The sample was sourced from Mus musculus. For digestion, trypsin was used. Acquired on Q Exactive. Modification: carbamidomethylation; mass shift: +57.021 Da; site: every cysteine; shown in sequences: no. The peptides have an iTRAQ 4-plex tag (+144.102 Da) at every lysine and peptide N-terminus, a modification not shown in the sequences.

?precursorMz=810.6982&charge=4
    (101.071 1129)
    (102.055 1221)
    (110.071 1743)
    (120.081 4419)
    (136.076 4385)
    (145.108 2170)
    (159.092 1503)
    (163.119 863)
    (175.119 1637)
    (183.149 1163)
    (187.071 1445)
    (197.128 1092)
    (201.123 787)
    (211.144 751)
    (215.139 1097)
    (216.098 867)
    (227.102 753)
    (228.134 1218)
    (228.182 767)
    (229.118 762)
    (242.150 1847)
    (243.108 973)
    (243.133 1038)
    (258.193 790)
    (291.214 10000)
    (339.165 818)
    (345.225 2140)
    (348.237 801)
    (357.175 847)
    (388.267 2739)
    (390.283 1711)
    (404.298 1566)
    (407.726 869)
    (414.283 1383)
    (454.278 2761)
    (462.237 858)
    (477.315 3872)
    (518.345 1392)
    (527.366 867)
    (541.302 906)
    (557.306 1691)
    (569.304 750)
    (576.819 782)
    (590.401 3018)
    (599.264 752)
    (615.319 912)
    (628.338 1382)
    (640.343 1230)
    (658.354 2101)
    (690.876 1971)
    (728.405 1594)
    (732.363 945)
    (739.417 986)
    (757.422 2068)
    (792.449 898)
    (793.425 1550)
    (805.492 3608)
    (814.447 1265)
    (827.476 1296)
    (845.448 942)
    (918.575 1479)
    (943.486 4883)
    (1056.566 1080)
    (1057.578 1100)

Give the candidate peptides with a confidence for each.
SIPDTVGELQAIELNLNQNQISQLSVK
Assignment confidence: 99%
Other candidates: none

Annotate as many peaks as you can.
imm(Q) at 101.071; imm(E) at 102.055; cleaved tag at 145.108; internal IP-CO at 183.149; internal GE at 187.071; internal TV at 201.123; internal IP at 211.144; internal EL-CO at 215.139; internal SQ at 216.098; internal LN at 228.134; internal LQ at 242.150; internal NQ at 243.108; internal EL at 243.133; y_1 at 291.214; internal ELN-H2O at 339.165; b_2 at 345.225; internal ELN at 357.175; y_2 at 390.283; a_3 at 414.283; y_3 at 477.315; b_4 at 557.306; y_4 at 590.401; internal PDTVGE at 599.264; b_5-H2O at 640.343; b_5 at 658.354; b_6-H2O at 739.417; b_6 at 757.422; y_6 at 805.492; b_7 at 814.447; y_7 at 918.575; b_8 at 943.486; b_9 at 1056.566; b_9 isotope at 1057.578

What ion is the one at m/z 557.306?
m/z 557.306 is due to b_4, that is, the first 4 residues (SIPD), charge 1+.